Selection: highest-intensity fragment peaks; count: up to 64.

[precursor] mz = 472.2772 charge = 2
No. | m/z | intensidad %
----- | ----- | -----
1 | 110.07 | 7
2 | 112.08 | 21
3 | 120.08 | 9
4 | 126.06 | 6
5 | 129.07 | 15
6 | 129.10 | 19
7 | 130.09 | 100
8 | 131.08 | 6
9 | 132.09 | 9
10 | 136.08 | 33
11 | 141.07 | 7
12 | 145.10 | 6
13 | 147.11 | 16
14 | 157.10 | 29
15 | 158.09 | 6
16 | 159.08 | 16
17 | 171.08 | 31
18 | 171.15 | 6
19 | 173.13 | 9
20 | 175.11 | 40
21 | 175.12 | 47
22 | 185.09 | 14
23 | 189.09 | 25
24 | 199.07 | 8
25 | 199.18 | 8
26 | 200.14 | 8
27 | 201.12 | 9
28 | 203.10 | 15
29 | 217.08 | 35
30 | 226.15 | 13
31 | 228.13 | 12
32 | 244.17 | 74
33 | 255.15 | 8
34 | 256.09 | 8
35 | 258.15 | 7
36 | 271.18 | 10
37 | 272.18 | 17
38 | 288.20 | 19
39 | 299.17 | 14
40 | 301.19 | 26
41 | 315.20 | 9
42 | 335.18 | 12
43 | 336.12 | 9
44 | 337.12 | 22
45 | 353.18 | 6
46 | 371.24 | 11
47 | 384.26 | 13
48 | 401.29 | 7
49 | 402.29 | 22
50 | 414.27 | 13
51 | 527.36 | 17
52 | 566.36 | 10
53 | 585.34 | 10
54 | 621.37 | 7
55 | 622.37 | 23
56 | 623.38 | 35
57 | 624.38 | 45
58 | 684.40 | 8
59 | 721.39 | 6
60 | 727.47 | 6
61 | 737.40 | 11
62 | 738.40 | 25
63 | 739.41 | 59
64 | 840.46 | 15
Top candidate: ESSIIIGPK - 99%
Elemental formula: C42H74N10O14
Monoisotopic mass: 942.5386 Da
Precursor mass error: +1.3 ppm
Matched intensity: 30%
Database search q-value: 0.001
Annotation:
- y(1), 147.11
- y(2), 244.17
- y(3), 301.19
- y(4), 414.27
- y(5), 527.36
- y(7), 727.47
- b(2), 217.08
- y(1)-H2O, 129.10
- y(1)-NH3, 130.09
- y(2)-H2O, 226.15
- b(2)-H2O, 199.07
- a(2), 189.09

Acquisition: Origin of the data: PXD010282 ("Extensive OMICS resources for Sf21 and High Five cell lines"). The study's record names Spodoptera frugiperda and Trichoplusia ni. The digesting enzyme was trypsin. Note that fragments of known charge are reported as if singly charged.